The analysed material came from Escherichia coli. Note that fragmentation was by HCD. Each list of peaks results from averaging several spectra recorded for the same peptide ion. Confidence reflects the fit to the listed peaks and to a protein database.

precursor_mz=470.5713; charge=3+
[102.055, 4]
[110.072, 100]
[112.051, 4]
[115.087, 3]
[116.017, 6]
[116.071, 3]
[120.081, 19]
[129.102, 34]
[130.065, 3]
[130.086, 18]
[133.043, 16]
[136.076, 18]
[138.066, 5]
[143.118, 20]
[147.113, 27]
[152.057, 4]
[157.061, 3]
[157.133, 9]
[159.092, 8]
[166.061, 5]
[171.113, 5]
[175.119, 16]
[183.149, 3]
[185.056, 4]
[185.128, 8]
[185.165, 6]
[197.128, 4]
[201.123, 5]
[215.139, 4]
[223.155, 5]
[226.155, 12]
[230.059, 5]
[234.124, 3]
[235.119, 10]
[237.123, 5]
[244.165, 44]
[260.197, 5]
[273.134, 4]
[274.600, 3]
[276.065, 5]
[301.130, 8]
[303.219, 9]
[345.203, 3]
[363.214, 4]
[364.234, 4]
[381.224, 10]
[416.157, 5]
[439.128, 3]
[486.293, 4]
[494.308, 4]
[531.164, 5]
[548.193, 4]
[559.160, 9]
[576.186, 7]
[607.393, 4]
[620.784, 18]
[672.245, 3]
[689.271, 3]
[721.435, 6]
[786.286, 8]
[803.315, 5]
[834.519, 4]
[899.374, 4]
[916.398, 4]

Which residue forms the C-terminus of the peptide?
K, lysine.

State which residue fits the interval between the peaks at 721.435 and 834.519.
The gap amounts to 113.084; the matching residue is leucine or isoleucine (L/I) at residue mass 113.084.

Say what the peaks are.
y1+ +K (147.11), y2+ +P (244.17), y3+ +H (381.22), y4+ +I (494.31), y5+ +L (607.39), y6+ +N (721.44), y7+ +L (834.52), y8++ +H (486.29), b2+ +C[Carbamidomethyl]D (276.07), b3+ +Y (439.13), b4+ +H (576.19), b5+ +L (689.27), b6+ +N (803.32), b7+ +L (916.40), y1-H2O+ (129.10), y1-NH3+ (130.09), y2-H2O+ (226.16), y3-H2O+ (363.21), b6-NH3+ (786.29), b7-NH3+ (899.37), a1+ (133.04), a4+ (548.19), internal-HP (235.12), internal-YH-CO (273.13), internal-YH (301.13), internal-LIH (364.23), internal-DYH (416.16), H immonium (110.07), Y immonium (136.08)

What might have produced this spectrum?
C[Carbamidomethyl]DYHLNLIHPK
Match probability: 0.99

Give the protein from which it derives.
NAD kinase (nadK, P0A7B3), residues 263 to 273.

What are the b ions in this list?
b2, b3, b4, b5, b6 and b7.

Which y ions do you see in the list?
y1, y2, y3, y4, y5, y6, y7 and y8.

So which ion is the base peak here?
m/z 110.072 is labelled H immonium, which refers to the immonium ion of histidine.